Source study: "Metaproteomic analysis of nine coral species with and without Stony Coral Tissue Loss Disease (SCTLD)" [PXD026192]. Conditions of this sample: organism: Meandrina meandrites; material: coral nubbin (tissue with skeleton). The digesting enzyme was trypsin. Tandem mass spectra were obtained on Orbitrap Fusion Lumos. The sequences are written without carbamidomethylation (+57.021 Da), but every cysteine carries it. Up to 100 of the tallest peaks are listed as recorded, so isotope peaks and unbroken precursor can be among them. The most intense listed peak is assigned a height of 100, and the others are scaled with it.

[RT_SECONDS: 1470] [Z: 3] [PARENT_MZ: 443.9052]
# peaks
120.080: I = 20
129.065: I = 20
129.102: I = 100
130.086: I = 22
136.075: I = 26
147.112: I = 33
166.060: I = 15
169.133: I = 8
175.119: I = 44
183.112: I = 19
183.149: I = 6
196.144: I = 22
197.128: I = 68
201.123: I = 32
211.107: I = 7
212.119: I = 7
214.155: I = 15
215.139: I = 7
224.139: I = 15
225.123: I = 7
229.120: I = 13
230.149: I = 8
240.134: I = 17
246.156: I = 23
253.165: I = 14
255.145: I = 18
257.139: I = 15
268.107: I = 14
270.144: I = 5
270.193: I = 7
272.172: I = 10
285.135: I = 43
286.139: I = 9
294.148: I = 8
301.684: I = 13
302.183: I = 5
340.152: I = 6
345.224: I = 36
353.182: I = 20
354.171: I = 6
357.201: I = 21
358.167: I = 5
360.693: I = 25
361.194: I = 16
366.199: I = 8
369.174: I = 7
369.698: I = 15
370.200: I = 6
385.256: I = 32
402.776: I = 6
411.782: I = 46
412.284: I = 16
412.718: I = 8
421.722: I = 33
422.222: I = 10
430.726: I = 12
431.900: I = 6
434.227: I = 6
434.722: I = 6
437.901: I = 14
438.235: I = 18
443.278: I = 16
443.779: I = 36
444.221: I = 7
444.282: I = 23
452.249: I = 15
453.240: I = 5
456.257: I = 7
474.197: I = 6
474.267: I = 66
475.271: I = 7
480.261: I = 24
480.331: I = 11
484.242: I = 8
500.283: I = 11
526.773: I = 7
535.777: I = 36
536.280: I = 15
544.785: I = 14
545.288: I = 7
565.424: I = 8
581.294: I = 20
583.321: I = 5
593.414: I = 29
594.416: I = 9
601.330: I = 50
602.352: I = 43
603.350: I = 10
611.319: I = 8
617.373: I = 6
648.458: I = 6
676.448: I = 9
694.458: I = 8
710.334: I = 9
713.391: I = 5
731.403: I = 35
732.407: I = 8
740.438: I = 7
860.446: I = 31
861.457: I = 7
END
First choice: QIEVEEKEVAR (99%)
Calculated mass: 1328.6936 Da
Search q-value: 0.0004
Interpreted peaks:
* 175.119 = y(1)
* 201.123 = int EV-CO
* 211.107 = int EV-H2O
* 214.155 = a(2)
* 224.139 = b(2)-H2O
* 225.123 = b(2)-NH3
* 229.120 = int EV
* 246.156 = y(2)
* 301.684 = y(5)^2
* 302.183 = y(5)^2 iso1
* 345.224 = y(3)
* 353.182 = b(3)-H2O
* 357.201 = y(6)-H2O^2
* 421.722 = y(7)-H2O^2
* 422.222 = y(7)-H2O^2 iso1
* 430.726 = y(7)^2
* 437.901 = p-H2O^3
* 438.235 = p-H2O^3 iso1
* 452.249 = b(4)-H2O
* 456.257 = y(4)-H2O
* 474.267 = y(4)
* 475.271 = y(4) iso1
* 480.261 = y(8)^2
* 484.242 = b(8)-H2O^2
* 535.777 = y(9)-H2O^2
* 536.280 = y(9)-H2O^2 iso1
* 544.785 = y(9)^2
* 545.288 = y(9)^2 iso1
* 581.294 = b(5)-H2O
* 601.330 = y(10)^2
* 710.334 = b(6)-H2O
* 713.391 = y(6)-H2O
* 731.403 = y(6)
* 732.407 = y(6) iso1
* 860.446 = y(7)
* 861.457 = y(7) iso1